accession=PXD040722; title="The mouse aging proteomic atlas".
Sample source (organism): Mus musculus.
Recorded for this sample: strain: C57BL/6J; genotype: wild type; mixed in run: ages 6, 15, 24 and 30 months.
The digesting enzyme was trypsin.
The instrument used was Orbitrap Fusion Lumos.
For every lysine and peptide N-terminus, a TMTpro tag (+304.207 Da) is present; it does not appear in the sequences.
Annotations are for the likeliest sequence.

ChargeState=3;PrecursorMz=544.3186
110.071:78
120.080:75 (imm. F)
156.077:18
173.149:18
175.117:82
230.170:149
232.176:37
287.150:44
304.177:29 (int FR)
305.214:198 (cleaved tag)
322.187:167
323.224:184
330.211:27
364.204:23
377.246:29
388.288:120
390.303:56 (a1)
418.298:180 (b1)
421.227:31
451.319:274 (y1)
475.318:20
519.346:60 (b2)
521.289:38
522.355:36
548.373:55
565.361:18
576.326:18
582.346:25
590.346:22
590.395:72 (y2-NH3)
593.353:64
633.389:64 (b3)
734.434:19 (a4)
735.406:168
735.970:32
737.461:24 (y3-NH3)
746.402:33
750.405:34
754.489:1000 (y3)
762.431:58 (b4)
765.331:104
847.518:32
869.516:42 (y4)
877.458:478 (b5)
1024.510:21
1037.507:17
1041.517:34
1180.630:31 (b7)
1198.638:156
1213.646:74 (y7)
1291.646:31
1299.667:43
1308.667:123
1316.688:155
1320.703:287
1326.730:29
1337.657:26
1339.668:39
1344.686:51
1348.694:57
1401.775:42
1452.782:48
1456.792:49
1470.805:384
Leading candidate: LTNEDFRK (prob. 0.99)
Modifications: only the fixed ones; Mass error: +0.3 ppm; Matched intensity: 45%; Bond coverage: 6 of 7; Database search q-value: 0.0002; Protein match: Protein Red (Ik, Q9Z1M8); Observed mass: 1629.934 Da